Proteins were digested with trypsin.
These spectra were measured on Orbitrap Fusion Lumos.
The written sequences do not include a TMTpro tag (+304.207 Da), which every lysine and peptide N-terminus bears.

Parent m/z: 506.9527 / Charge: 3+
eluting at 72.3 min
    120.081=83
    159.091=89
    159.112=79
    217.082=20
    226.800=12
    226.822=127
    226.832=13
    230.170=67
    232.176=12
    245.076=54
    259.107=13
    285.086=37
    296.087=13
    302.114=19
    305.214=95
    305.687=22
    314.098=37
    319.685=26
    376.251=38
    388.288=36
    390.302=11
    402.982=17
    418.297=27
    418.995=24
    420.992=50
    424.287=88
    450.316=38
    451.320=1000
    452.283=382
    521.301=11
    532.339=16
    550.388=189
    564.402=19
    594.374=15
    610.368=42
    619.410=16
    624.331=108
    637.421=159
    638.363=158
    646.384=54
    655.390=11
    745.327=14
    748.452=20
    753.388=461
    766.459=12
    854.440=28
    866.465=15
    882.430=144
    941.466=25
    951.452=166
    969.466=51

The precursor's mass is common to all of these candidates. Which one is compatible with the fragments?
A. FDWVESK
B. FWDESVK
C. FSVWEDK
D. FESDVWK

B fits best.

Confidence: 0.99
Peak annotations: 451.320 = y1; 753.388 = b3; 452.283 = b1; 550.388 = y2; 951.452 = b5-H2O; 637.421 = y3; 638.363 = b2; 882.430 = b4; 305.214 = whole tag; 159.091 = immonium W; 424.287 = a1; 120.081 = immonium F; 245.076 = internal DE; 969.466 = b5; 610.368 = a2; 854.440 = a4; 941.466 = a5; 748.452 = y4-H2O; 217.082 = internal ES; 302.114 = internal WD; 619.410 = y3-H2O; 766.459 = y4